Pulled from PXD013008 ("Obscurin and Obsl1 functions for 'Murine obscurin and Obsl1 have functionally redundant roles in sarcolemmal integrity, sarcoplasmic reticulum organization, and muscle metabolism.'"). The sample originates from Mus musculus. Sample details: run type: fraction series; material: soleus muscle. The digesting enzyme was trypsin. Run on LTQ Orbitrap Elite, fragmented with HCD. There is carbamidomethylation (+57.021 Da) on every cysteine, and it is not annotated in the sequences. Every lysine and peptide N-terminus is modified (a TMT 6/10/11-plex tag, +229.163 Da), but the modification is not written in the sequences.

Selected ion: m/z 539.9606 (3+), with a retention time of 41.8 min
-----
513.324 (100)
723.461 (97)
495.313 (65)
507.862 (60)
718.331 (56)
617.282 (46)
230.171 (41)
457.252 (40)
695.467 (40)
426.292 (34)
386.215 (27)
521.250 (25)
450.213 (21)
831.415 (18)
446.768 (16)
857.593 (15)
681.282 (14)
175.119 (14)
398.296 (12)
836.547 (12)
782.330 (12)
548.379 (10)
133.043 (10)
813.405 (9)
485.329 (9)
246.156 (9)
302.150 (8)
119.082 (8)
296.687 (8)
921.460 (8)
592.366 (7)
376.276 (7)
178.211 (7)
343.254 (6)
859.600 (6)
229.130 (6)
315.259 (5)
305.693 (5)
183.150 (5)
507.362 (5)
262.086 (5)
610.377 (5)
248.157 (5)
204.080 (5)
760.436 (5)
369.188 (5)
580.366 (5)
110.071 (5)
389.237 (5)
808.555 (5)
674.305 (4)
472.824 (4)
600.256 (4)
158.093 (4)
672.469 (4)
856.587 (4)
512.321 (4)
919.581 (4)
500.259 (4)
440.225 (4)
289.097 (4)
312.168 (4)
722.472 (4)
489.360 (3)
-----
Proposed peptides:
* PVSPLLTCAGM[Oxidation]AR (near certain)
Calculated monoisotopic mass: 1616.8581 Da; Explained intensity: 74%; Bond coverage: 10 of 12; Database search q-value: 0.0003; Protein: Creatine kinase S-type, mitochondrial (Ckmt2, Q6P8J7); Organism: Mus musculus; Precursor neutral mass: 1616.860 Da; Stretches of unproven order: P1-V2, G10-M11
Interpreted peaks:
- y_1, 175.119
- y_2, 246.156
- y_4, 450.213
- y_5, 521.250
- y_6, 681.282
- y_7, 782.330
- y_10^3+, 369.188
- b_2, 426.292
- b_3, 513.324
- b_4, 610.377
- b_5, 723.461
- b_6, 836.547
- y_1-NH3, 158.093
- y_2-NH3, 229.130
- y_4-CH4SO, 386.215
- y_5-CH4SO, 457.252
- y_6-CH4SO, 617.282
- y_7-CH4SO, 718.331
- y_8-CH4SO, 831.415
- b_3-H2O, 495.313
- b_4-H2O, 592.366
- b_7-H2O, 919.581
- a_2, 398.296
- a_3, 485.329
- a_5, 695.467
- a_6, 808.555
- int. TC, 262.086
- int. CAG, 289.097
- C(cam) immonium, 133.043
- intact tag, 230.171